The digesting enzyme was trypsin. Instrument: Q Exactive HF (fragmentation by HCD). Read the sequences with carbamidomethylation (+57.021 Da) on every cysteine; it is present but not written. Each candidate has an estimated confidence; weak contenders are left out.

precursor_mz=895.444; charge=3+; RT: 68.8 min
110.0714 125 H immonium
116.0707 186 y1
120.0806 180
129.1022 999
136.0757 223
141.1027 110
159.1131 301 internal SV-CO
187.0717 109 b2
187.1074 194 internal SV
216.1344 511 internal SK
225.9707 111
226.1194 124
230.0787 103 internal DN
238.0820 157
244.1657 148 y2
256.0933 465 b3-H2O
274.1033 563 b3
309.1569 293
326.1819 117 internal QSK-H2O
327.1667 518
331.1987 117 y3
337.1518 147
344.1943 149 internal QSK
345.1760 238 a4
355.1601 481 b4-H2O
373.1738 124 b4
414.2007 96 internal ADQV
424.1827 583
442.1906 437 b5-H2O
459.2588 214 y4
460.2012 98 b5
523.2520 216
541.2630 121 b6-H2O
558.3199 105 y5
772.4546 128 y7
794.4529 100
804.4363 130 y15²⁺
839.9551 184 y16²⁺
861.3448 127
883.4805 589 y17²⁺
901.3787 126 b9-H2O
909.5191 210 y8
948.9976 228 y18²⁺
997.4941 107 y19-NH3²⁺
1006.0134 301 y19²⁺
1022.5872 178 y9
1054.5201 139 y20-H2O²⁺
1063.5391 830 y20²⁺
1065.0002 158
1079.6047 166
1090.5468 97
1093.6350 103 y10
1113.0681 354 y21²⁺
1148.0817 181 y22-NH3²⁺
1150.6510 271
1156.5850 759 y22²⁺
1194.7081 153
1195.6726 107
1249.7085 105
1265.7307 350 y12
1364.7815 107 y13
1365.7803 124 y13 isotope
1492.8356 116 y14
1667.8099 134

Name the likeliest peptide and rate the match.
#1 EGSVSVDNMSADQVATALHTLVQSKP | confident

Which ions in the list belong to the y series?
y1, y2, y3, y4, y5, y7, y8, y9, y10, y12, y13, y14, y15, y16, y17, y18, y19, y20, y21 and y22.

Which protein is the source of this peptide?
NADH dehydrogenase [ubiquinone] 1 alpha subcomplex subunit 2 (ndufa2, A0A2U9B794), residues 75 to 100.

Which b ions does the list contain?
b2, b3, b4 and b5.